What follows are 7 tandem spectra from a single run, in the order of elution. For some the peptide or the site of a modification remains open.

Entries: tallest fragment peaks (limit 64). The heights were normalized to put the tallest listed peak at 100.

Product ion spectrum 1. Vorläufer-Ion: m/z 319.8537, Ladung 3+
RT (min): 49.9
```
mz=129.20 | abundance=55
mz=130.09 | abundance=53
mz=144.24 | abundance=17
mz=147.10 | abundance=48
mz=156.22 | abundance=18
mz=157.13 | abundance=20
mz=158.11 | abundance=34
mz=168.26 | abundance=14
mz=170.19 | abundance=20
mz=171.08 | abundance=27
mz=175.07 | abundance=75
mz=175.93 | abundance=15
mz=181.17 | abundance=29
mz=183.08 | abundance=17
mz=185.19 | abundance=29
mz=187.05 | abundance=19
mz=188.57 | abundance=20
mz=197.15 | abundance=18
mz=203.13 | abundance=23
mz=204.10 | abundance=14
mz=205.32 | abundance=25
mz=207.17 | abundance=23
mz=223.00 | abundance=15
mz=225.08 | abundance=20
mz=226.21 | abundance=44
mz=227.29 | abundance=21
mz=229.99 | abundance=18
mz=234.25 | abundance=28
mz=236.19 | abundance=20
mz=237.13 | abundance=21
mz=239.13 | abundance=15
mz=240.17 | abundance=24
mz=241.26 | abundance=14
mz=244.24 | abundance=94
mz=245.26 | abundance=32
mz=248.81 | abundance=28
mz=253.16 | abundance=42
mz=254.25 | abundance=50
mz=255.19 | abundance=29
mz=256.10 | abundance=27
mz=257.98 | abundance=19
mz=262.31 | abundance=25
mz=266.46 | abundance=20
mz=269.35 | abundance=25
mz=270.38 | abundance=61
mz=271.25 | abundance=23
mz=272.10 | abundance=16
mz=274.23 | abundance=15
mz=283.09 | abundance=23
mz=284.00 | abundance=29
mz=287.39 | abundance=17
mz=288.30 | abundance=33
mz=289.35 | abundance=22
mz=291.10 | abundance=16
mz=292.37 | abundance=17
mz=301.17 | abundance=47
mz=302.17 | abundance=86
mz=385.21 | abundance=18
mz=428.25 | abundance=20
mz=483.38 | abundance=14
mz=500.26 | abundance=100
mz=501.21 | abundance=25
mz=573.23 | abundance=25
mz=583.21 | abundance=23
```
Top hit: LRDDTLPK
Confidence: fairly high, 85%
Formula: C41H72N12O14
Calculated mass: 956.5291 Da
Precursor mass error: +10.6 ppm
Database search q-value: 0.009
Protein's organism: Saccharomyces cerevisiae
Order not fixed by the main ion series: L1-R2
Explained peaks:
  129.20 y1-H2O
  147.10 y1
  226.21 y2-H2O
  244.24 y2
  270.38 b2
  287.39 y5^2
  301.17 b5^2
  385.21 b3
  500.26 b4
  501.21 b4 isotope
  573.23 y5

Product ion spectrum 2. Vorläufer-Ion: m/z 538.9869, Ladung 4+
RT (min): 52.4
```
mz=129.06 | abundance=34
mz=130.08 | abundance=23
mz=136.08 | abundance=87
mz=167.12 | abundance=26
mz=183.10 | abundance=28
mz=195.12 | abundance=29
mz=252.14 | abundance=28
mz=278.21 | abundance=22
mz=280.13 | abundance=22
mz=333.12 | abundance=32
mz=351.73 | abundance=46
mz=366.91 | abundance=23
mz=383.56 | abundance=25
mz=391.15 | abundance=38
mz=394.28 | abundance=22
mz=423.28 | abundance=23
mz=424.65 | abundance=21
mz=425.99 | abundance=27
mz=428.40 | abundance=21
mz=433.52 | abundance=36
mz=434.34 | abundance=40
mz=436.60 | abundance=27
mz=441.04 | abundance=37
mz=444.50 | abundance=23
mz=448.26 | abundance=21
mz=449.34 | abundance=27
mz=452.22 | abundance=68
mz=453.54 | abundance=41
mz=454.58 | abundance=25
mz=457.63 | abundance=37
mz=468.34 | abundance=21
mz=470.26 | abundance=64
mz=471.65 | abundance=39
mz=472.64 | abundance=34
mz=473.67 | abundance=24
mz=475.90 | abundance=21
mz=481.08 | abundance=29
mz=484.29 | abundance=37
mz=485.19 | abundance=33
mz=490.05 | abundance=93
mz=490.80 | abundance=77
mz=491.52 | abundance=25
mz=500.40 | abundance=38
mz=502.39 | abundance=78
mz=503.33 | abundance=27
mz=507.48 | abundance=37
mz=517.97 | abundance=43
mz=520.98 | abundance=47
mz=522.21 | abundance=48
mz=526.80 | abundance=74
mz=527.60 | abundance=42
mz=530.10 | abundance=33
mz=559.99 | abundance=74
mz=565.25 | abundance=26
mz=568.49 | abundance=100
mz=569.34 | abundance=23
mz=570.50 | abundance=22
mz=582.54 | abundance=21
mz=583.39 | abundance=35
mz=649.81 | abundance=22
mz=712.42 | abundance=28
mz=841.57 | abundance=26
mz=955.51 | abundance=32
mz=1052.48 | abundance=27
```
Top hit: GHTSSISSYT[Phospho]PNQNEHASR
Confidence: medium, 70%
Alternative assignments: GHTSSISSY[Phospho]TPNQNEHASR (very low, 5%); GHTSSISS[Phospho]YTPNQNEHASR (very low, 5%)
The peaks do not settle the modification site.
Protein's organism: Saccharomyces cerevisiae
Explained peaks, taking the likeliest candidate:
  136.08 immonium Y
  167.12 a2 or y3^2
  195.12 b2
  278.21 b3-H2O
  333.12 y3
  351.73 y9^3
  470.26 y4 or b5
  502.39 b10-H3PO4^2
  526.80 y9^2
  565.25 b6-H2O
  568.49 y10-H3PO4^2
  583.39 b6
  649.81 y11-H3PO4^2
  841.57 y7
  955.51 y8
  1052.48 y9

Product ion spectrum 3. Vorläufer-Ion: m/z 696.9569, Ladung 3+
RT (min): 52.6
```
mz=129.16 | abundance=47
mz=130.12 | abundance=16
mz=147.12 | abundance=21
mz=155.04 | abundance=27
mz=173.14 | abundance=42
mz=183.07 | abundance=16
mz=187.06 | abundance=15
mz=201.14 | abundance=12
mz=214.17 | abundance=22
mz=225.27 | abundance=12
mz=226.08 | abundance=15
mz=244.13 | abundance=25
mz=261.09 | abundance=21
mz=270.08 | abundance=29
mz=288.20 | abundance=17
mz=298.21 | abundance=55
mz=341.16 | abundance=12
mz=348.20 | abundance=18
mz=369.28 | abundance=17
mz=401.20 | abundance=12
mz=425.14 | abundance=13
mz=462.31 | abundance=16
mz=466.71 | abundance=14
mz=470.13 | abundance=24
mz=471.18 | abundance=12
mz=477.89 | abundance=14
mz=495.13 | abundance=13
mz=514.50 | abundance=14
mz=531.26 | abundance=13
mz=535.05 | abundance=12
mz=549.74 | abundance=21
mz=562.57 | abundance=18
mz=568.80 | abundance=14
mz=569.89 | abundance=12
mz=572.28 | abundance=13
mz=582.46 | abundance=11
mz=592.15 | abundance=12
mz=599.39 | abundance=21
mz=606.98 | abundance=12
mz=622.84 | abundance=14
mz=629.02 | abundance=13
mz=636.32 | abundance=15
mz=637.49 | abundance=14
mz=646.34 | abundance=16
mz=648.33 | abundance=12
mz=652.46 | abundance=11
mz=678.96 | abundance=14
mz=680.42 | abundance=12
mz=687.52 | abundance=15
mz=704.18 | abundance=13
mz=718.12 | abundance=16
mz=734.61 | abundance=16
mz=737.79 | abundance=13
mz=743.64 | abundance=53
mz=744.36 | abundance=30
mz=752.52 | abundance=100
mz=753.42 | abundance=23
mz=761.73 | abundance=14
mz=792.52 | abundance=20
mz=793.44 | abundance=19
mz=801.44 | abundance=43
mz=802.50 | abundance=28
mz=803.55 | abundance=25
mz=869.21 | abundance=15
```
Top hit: EADATPDDDRSS[Phospho]ISSNSNK
Confidence: low, 45%
Alternative assignments: EADATPDDDRS[Phospho]SISSNSNK (very low, 35%); EADATPDDDRSSISS[Phospho]NSNK (very low, 10%); EADATPDDDRSSIS[Phospho]SNSNK (very low, 5%)
The peaks do not settle the modification site.
Protein's organism: Saccharomyces cerevisiae
Explained peaks, taking the likeliest candidate:
  129.16 y1-H2O
  147.12 y1
  173.14 a2
  183.07 b2-H2O
  201.14 b2
  261.09 y2
  288.20 a3
  298.21 b3-H2O
  348.20 y3
  462.31 y4
  531.26 y5-H2O or y10-H3PO4^2
  636.32 y6
  752.52 y14-H3PO4^2 or y13^2
  801.44 y14^2

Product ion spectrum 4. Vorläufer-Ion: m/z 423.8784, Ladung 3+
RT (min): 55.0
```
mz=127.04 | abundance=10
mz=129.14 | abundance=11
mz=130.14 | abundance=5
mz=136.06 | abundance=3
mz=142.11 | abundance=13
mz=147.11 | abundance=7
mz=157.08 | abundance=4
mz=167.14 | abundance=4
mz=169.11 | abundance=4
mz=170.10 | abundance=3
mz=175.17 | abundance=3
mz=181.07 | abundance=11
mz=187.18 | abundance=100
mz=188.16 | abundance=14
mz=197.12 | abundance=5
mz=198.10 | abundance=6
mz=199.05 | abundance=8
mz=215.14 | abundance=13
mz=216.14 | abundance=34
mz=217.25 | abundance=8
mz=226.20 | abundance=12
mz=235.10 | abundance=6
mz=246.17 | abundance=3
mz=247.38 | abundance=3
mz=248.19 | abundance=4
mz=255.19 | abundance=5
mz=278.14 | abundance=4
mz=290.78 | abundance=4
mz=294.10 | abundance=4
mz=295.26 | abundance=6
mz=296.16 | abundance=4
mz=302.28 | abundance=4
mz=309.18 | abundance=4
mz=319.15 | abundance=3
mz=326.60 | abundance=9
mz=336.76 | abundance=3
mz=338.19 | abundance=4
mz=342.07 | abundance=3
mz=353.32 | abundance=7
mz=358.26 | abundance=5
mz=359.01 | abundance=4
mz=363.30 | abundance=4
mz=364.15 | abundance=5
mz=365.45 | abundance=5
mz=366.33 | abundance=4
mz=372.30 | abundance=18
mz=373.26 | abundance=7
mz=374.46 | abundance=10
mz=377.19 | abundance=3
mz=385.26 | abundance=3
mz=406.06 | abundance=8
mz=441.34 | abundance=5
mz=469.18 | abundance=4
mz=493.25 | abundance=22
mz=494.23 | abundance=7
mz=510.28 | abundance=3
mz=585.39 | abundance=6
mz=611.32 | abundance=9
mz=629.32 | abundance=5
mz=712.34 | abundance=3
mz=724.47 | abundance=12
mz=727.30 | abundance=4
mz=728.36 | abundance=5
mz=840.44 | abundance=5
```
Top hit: DVSQITSS[Phospho]PKK
Confidence: medium, 80%
Alternative assignments: DVSQITS[Phospho]SPKK (very low, 10%); DVSQIT[Phospho]SSPKK (very low, 10%)
The peaks do not settle the modification site.
Protein's organism: Saccharomyces cerevisiae
Explained peaks, taking the likeliest candidate:
  129.14 y1-H2O
  147.11 y1
  187.18 a2
  197.12 b2-H2O
  215.14 b2
  302.28 b3
  372.30 y3
  441.34 y4-H3PO4
  727.30 y6
  840.44 y7

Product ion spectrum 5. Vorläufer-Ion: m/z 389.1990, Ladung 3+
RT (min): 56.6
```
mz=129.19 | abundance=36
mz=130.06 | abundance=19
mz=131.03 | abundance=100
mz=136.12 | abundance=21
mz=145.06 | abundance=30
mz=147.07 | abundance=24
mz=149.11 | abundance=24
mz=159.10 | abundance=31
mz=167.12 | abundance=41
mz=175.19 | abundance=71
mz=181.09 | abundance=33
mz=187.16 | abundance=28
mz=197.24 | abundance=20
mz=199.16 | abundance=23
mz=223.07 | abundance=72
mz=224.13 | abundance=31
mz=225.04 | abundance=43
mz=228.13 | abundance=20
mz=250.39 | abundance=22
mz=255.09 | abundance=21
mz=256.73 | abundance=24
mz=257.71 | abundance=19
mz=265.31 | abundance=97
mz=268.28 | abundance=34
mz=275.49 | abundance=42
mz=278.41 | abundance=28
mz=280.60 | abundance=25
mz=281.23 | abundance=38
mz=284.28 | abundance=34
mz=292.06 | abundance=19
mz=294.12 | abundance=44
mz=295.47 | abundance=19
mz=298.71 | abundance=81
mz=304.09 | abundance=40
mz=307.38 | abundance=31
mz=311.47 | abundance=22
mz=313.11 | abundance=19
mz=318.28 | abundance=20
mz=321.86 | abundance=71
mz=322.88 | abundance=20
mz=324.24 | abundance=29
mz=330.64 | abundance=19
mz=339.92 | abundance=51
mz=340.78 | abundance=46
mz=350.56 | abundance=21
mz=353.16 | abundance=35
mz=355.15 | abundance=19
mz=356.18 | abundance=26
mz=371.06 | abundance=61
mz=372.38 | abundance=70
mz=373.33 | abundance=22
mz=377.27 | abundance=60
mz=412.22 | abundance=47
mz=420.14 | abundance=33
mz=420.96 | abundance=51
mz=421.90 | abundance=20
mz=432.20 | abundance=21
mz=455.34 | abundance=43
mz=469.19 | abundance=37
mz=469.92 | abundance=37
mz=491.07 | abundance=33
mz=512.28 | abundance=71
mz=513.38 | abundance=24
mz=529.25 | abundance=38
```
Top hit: SAS[Phospho]PTLPTRR
Confidence: fairly high, 95%
Formula: C45H81N16O18P
Calculated mass: 1164.5652 Da
Precursor mass error: +8.5 ppm
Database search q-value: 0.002
Protein's organism: Saccharomyces cerevisiae
Order not fixed by the main ion series: S1-A2, T8-R9
Explained peaks:
  131.03 a2
  159.10 b2
  175.19 y1
  228.13 b3-H3PO4
  321.86 y5^2
  372.38 y6^2
  420.96 y7^2
  432.20 y3
  529.25 y4

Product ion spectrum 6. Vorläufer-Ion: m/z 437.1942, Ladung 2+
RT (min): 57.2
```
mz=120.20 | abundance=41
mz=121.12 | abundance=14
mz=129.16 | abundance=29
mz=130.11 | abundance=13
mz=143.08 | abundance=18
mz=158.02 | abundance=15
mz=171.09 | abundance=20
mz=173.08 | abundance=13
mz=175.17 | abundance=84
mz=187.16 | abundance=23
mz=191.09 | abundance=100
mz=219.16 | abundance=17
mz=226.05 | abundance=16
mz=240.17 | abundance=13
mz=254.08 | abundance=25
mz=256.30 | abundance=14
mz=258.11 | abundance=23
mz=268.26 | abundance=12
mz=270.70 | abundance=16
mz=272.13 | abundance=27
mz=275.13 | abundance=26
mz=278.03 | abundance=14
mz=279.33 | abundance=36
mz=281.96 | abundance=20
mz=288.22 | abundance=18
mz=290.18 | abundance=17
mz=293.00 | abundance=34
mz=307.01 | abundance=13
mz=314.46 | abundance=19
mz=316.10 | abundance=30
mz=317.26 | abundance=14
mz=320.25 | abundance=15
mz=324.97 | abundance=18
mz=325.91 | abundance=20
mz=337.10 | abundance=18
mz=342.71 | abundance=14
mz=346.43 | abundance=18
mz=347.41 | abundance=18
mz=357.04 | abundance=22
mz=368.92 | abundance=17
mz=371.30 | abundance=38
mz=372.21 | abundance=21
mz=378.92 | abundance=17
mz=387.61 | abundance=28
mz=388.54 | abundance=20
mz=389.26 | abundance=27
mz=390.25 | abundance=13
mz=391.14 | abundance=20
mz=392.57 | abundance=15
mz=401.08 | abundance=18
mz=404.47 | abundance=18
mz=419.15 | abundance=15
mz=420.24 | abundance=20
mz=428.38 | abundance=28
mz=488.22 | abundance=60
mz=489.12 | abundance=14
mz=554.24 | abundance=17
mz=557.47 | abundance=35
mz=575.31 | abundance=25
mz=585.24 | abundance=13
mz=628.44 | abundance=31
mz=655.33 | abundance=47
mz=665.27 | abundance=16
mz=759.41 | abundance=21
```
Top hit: unknown

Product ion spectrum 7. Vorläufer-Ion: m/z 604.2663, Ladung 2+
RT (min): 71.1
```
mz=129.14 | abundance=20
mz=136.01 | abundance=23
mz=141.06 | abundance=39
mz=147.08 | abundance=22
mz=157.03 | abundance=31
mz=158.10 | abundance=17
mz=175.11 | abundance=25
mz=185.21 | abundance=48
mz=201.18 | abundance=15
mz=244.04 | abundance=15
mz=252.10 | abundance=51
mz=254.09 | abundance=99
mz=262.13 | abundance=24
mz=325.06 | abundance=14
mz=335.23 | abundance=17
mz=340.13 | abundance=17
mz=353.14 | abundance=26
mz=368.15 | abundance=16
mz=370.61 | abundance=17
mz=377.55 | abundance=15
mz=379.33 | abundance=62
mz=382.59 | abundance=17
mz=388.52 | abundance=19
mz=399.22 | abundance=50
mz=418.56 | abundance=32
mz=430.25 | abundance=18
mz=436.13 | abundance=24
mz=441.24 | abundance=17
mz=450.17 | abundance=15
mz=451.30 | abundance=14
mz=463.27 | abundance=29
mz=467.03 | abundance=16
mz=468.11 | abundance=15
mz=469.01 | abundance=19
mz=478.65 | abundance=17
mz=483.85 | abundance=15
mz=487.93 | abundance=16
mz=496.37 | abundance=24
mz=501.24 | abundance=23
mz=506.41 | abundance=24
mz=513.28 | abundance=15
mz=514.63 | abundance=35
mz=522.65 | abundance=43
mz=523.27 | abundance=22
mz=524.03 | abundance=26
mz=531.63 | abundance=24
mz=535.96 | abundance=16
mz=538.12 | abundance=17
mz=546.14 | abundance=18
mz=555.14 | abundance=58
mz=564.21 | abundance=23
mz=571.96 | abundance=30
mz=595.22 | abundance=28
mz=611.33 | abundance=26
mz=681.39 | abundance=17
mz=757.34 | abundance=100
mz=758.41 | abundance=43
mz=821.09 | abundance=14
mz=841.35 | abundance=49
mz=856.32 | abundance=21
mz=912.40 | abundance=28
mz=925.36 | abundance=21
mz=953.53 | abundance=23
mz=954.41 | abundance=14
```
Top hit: SPS[Phospho]VPNFHDK
Confidence: high, 98%
Formula: C50H75N14O19P
Calculated mass: 1206.5071 Da
Precursor mass error: +9.1 ppm
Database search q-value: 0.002
Protein's organism: Saccharomyces cerevisiae
Order not fixed by the main ion series: S1-P2, P5-N6
Explained peaks:
  129.14 y1-H2O
  147.08 y1
  157.03 a2
  185.21 b2
  254.09 b3-H3PO4
  262.13 y2
  353.14 b4-H3PO4
  379.33 y6^2
  399.22 y3
  450.17 b5-H3PO4
  546.14 y4
  555.14 precursor-H3PO4^2
  564.21 b6-H3PO4
  595.22 precursor-H2O^2
  757.34 y6
  758.41 y6 isotope
  856.32 y7
  925.36 y8-H3PO4

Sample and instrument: Species sampled: Saccharomyces cerevisiae. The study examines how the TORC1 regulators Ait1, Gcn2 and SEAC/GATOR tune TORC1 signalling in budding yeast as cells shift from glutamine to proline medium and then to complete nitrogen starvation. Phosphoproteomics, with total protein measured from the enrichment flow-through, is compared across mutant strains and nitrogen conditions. Proteins were cut into peptides with trypsin. Data were collected on Orbitrap Fusion Lumos. Fragment m/z values are accurate only to about 0.5.